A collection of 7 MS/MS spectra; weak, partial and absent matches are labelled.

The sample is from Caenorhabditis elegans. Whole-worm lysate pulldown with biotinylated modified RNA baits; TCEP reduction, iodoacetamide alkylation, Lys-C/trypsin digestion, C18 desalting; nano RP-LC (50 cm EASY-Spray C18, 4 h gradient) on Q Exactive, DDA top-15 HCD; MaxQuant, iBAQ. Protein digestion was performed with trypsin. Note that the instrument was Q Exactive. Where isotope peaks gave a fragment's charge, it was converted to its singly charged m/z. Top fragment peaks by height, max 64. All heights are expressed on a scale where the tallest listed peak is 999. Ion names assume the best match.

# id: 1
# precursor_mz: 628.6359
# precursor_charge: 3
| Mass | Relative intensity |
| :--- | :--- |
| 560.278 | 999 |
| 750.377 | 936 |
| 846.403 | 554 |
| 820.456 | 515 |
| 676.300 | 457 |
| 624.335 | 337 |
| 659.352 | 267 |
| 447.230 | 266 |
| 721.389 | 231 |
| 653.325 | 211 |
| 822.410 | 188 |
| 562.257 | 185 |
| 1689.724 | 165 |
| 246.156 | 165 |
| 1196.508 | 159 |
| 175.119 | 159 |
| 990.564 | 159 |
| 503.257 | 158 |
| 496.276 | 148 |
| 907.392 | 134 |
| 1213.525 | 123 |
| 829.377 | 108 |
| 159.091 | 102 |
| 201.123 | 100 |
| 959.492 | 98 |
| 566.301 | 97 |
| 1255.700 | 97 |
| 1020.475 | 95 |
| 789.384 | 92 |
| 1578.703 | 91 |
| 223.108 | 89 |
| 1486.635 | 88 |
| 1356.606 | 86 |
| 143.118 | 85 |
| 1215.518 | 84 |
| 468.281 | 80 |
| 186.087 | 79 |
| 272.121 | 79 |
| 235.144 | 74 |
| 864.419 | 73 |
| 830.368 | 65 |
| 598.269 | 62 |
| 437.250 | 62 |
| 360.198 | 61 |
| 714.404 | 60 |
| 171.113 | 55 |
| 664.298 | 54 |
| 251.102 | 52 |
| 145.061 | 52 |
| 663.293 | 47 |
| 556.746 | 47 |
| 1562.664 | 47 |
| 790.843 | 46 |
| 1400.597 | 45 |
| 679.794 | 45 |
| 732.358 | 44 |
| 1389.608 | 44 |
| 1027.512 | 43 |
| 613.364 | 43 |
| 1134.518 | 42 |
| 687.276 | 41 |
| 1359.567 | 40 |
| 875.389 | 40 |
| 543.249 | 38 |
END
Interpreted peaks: [(175.119, "y1"), (437.250, "y3"), (653.325, "y5"), (750.377, "y6"), (864.419, "y7"), (251.102, "b2"), (907.392, "b7"), (1020.475, "b8"), (1134.518, "b9"), (846.403, "y7-H2O"), (959.492, "y8-H2O"), (223.108, "a2")]
Likeliest peptide: YSYLHENLNPSEVYR
Match probability: 99%
Calculated monoisotopic mass: 1882.8850 Da
Share of listed intensity explained: 27%
Precursor neutral mass: 1882.886 Da

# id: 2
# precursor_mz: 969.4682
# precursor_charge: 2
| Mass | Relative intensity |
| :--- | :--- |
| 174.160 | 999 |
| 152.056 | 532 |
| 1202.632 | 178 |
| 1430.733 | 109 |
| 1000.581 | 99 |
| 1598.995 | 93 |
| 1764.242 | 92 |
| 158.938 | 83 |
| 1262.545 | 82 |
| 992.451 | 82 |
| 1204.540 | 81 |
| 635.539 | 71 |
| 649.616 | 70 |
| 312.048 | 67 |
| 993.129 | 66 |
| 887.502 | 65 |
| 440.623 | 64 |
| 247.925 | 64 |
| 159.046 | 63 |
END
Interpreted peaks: [(887.502, "y7"), (1000.581, "y8"), (1202.632, "y10"), (1430.733, "y12")]
Likeliest peptide: TSMGMDISDLDLENIKR
Match probability: 90%
Calculated monoisotopic mass: 1936.9234 Da
Share of listed intensity explained: 15%
Precursor neutral mass: 1936.922 Da

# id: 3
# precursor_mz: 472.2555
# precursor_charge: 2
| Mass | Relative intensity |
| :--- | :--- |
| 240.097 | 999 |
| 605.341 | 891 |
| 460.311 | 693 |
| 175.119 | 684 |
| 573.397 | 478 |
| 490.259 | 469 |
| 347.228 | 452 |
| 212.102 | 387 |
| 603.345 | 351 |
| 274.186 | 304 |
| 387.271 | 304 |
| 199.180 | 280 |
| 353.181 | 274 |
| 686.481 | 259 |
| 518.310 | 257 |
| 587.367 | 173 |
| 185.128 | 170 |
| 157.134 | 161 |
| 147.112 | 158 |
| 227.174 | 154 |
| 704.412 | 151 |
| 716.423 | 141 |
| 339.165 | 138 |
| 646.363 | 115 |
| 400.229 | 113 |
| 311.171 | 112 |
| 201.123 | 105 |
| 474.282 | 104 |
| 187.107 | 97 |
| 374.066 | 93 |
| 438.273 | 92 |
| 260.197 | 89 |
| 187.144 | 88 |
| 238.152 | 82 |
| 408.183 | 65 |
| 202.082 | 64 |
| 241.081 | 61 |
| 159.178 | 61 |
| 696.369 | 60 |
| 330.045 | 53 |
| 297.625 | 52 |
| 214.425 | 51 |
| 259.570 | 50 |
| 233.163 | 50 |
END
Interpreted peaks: [(175.119, "y1"), (274.186, "y2"), (387.271, "y3"), (518.310, "y4"), (605.341, "y5"), (704.412, "y6"), (240.097, "b2"), (339.165, "b3"), (408.183, "b4-H2O"), (212.102, "a2"), (311.171, "a3"), (187.107, "int. VS")]
Likeliest peptide: [Gln->pyro-Glu]-QQVSMLVR
Match probability: 99%
Calculated monoisotopic mass: 942.4957 Da
Share of listed intensity explained: 44%
Precursor neutral mass: 942.496 Da

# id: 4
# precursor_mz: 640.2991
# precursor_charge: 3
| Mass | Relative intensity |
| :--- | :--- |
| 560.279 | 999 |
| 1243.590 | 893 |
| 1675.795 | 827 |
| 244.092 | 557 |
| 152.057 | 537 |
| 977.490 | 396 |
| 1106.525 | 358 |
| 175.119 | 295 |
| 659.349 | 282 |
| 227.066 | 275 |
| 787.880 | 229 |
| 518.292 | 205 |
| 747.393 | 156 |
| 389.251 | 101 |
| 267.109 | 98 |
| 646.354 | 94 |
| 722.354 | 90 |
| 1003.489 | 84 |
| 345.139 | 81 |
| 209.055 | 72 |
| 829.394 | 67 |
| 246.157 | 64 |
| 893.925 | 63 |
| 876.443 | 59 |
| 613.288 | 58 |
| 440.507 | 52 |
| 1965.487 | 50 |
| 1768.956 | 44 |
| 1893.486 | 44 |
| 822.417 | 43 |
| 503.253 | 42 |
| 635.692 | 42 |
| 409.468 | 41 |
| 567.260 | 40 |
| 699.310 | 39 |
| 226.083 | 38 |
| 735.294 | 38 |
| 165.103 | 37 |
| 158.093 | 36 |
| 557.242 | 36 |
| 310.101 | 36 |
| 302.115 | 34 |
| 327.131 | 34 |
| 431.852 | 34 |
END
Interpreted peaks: [(175.119, "y1"), (389.251, "y3"), (518.292, "y4"), (646.354, "y5"), (747.393, "y6"), (876.443, "y7"), (977.490, "y8"), (1106.525, "y9"), (1243.590, "y10"), (722.354, "y12^2"), (787.880, "y13^2"), (1675.795, "y14"), (244.092, "b2"), (345.139, "b3"), (158.093, "y1-NH3"), (613.288, "y10-H2O^2"), (829.394, "y14-H2O^2"), (893.925, "y15-NH3^2"), (226.083, "b2-H2O"), (227.066, "b2-NH3"), (327.131, "b3-H2O"), (267.109, "int. HE")]
Likeliest peptide: DQTMSIHETETQETLR
Match probability: 99%
Calculated monoisotopic mass: 1917.8738 Da
Share of listed intensity explained: 65%
Precursor neutral mass: 1917.875 Da

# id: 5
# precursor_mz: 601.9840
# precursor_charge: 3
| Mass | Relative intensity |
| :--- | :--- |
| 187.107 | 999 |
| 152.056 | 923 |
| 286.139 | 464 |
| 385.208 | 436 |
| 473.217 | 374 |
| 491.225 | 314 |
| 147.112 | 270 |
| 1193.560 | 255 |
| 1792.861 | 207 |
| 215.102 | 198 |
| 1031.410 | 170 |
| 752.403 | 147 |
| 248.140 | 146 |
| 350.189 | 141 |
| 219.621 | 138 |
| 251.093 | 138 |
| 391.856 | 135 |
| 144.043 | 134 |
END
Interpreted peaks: [(147.112, "y1"), (1193.560, "y10"), (215.102, "b2"), (286.139, "b3"), (385.208, "b4"), (187.107, "a2")]
Likeliest peptide: DVAVIIDEDAEQFVIK
Match probability: 90%
Calculated monoisotopic mass: 1802.9302 Da
Share of listed intensity explained: 47%
Precursor neutral mass: 1802.930 Da

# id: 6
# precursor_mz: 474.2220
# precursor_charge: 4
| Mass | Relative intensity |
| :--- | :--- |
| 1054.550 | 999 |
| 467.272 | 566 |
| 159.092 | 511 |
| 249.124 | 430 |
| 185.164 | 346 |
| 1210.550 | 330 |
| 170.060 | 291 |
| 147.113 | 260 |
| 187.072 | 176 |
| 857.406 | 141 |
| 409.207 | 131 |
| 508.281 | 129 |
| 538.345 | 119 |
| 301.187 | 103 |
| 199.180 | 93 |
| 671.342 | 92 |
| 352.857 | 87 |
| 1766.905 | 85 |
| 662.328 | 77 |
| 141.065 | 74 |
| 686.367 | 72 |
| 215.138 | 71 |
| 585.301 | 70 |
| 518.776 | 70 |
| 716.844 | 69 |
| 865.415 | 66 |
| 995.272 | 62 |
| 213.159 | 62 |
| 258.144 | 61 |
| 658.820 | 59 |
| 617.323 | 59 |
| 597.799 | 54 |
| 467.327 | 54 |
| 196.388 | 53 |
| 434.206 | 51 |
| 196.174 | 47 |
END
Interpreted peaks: [(147.113, "y1"), (301.187, "y3"), (1054.550, "y9"), (585.301, "y10^2"), (658.820, "y11^2"), (518.776, "y9-H2O^2"), (249.124, "a2"), (159.092, "imm W")]
Likeliest peptide: FEWDFDPERPHHGPK
Match probability: 90%
Calculated monoisotopic mass: 1892.8594 Da
Share of listed intensity explained: 42%
Precursor neutral mass: 1892.859 Da

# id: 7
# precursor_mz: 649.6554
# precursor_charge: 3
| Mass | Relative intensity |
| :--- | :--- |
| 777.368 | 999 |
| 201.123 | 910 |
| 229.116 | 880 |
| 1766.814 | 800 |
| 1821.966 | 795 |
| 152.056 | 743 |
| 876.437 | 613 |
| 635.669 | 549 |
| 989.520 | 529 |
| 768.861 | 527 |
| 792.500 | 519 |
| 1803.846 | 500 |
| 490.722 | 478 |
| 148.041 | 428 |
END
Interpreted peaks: [(777.368, "y7"), (876.437, "y8"), (989.520, "y9"), (229.116, "b2"), (201.123, "a2")]
Likeliest peptide: DLVSDGEEILVSDEALSR
Match probability: 60%
Competing matches: none of these - 40%
Precursor neutral mass: 1945.944 Da